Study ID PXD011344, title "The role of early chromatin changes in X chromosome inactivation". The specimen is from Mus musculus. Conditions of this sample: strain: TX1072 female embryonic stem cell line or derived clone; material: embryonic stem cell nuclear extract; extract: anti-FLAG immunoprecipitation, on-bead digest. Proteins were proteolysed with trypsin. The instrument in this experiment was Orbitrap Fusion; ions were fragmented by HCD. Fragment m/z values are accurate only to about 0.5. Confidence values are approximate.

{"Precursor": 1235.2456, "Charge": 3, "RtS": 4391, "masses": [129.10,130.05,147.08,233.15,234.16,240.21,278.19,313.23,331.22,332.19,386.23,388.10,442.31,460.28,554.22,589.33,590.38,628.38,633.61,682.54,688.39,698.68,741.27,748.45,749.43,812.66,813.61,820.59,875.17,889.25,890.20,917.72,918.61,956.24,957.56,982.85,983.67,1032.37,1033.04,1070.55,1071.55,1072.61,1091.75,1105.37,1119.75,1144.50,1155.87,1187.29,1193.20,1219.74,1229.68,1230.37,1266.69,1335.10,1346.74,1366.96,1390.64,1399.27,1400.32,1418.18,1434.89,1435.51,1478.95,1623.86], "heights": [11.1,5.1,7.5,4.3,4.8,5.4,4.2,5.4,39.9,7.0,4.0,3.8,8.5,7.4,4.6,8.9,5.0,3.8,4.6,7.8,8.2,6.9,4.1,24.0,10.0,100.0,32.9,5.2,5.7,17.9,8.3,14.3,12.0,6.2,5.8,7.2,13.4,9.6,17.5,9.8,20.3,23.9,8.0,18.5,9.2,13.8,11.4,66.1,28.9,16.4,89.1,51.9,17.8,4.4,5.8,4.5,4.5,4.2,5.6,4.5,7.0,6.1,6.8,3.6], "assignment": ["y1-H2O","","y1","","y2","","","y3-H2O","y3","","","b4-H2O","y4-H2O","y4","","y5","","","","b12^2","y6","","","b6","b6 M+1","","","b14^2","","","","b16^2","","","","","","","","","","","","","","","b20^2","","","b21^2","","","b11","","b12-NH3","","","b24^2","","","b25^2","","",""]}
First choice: NGSFWRPPPLNPYLHGMSEEQETEAFVEEPSK with an M+1 precursor
ID confidence: 0.75
Close rivals: NGSFWRPPPLNPYLHGMSEEQ(+0.98)ETEAFVEEPSK (0.10); something unlisted (0.15)
From protein: U2 snRNP-associated SURP motif-containing protein (U2surp, Q6NV83)
Position in protein: 499-530
Taxon: Mus musculus
Neutral mass: 3702.715 Da (M+1 peak)